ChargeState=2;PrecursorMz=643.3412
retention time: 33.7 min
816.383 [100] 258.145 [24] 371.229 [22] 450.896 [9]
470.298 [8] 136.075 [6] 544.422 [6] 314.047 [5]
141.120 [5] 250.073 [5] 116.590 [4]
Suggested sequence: SGLLVPAGDQNSK, probability 90%
Modifications: none
Error: +0.4 ppm
Matched intensity: 79%
Backbone bonds with an ion: 3 of 12
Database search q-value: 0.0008
Fragment ions:
258.145,b3
371.229,b4
470.298,b5
816.383,y8

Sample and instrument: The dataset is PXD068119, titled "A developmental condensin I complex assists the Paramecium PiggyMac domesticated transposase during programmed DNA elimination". The sample was sourced from Paramecium tetraurelia. Proteins were digested with trypsin. Which instrument? timsTOF Pro 2.